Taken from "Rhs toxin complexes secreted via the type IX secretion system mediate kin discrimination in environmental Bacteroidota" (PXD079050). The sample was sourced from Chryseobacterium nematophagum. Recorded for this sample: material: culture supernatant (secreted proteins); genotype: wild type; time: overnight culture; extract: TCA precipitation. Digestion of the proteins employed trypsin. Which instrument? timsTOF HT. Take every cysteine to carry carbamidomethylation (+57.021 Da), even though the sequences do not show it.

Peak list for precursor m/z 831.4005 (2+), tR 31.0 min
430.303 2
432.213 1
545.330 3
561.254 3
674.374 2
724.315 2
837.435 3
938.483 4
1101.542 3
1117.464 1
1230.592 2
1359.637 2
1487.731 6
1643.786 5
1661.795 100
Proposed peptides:
1. SSKEEYTYEN(+0.98)GLLK (99%)
Modified residues: deamidation on N10; Theoretical neutral mass: 1660.7832 Da; Precursor error: +2.0 ppm; Intensity explained: 97%; Cleavages seen: 9 of 13; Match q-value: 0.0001; Organism: Chryseobacterium nematophagum; Precursor neutral mass: 1660.786 Da; Stretches of unproven order: G11-K14
Fragment matches:
- 430.303: y4
- 432.213: b4
- 545.330: y5
- 561.254: b5
- 674.374: y6
- 724.315: b6
- 837.435: y7
- 938.483: y8
- 1101.542: y9
- 1117.464: b9
- 1230.592: y10
- 1359.637: y11
- 1487.731: y12
- 1661.795: parent